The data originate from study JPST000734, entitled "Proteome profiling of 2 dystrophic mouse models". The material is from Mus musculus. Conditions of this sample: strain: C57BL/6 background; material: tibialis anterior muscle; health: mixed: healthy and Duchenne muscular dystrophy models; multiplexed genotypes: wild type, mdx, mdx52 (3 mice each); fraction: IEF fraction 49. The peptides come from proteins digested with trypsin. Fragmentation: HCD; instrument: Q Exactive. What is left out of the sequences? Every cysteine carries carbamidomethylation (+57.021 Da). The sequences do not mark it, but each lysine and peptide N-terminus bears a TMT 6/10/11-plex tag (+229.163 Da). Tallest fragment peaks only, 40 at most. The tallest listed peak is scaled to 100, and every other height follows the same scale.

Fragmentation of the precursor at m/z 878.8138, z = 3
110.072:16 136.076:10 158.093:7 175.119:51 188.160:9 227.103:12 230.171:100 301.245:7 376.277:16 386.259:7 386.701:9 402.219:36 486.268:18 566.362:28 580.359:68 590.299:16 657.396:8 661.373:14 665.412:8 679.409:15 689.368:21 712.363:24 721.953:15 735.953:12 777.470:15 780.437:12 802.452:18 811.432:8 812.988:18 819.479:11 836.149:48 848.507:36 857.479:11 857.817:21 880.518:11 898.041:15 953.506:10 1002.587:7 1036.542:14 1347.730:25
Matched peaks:
mz,ion
175.12,y1 +R
402.22,b2 +GD
590.30,b4 +TS
689.37,b5 +V
802.45,b6 +L
580.36,b7²⁺ +K
679.41,b9²⁺ +PT
735.95,b10²⁺ +L
158.09,y1-NH3
486.27,y4-CH4SO
712.36,y6-CH4SO
811.43,y7-CH4SO
953.51,y9-CH4SO
661.37,a5
857.48,p-CH4SO³⁺
230.17,tag ion
857.82,p-CH4SO³⁺ 13C
ID: GDTSVLKPTLM[Oxidation]AAVPEIM[Oxidation]DR
Certainty: strong, 90%
Mods: oxidation on M11 and oxidation on M18
Molecular formula: C108[13C]8H198N26[15N]2O36S2
Precursor mass error: +0.8 ppm
Bonds covered: 8 of 19
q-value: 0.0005
Protein: Fatty acid CoA ligase Acsl3 (Acsl3, Q9CZW4)
Organism: Mus musculus
Neutral mass: 2633.420 Da